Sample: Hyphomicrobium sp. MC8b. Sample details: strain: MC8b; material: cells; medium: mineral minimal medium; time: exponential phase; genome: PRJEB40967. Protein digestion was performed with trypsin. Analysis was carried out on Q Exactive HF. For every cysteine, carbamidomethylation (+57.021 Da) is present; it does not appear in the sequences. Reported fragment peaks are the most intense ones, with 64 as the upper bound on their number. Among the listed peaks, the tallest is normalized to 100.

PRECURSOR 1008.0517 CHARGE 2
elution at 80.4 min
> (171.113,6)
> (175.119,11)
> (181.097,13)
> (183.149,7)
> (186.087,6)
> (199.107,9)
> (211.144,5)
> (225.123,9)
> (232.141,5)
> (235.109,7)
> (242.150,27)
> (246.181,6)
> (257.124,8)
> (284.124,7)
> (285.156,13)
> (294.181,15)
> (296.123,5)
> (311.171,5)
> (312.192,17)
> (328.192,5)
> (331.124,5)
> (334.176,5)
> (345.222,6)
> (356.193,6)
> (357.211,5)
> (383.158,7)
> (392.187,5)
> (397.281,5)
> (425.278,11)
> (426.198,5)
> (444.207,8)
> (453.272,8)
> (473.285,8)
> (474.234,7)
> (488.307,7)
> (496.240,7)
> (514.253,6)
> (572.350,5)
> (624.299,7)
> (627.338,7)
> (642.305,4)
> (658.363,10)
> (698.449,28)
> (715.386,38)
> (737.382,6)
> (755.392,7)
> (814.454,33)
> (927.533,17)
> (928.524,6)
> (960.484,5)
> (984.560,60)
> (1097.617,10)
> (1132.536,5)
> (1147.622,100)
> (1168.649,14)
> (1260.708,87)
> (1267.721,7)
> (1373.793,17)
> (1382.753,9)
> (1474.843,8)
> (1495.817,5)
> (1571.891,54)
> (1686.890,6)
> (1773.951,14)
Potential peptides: unassigned